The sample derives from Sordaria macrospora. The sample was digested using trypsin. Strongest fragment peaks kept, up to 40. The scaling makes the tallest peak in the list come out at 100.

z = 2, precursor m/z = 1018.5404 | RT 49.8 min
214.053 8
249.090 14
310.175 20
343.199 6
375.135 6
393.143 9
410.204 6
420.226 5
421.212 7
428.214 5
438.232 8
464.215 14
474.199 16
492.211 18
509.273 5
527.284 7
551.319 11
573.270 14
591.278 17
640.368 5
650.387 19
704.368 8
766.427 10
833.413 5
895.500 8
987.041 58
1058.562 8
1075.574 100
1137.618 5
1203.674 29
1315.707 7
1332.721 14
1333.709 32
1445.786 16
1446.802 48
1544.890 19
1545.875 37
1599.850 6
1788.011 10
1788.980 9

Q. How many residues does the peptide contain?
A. Number of residues: 19.

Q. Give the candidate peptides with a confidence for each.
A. TM[Oxidation]SGVVIEKPGGVDVLQYK (0.99)

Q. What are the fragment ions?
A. 1075.574 is y10; 1203.674 is y11; 310.175 is y2; 1544.890 is y14; 650.387 is y5; 492.211 is b5; 591.278 is b6; 1445.786 is y13; 474.199 is b5-H2O; 464.215 is a5; 1332.721 is y12; 573.270 is b6-H2O; 249.090 is b2; 551.319 is y4; 1788.011 is y17; 393.143 is b4; 438.232 is y3; 704.368 is b7; 1058.562 is b10; 421.212 is y3-NH3; 1315.707 is y12-NH3; 527.284 is b6-CH4SO; 375.135 is b4-H2O; 343.199 is internal-SGVV; 640.368 is b7-CH4SO; 833.413 is b8; 420.226 is y3-H2O; 428.214 is b5-CH4SO

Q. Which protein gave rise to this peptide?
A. Probable quinone oxidoreductase (SMACR_01165, A0A8S8ZBI7), residues 8 to 26.

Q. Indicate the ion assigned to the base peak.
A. The ion observed at m/z 1075.574 is y10. It represents the last 10 residues (PGGVDVLQYK), charge 1+.

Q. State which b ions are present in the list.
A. b2, b4, b5, b6, b7, b8 and b10.

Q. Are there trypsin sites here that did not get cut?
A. None.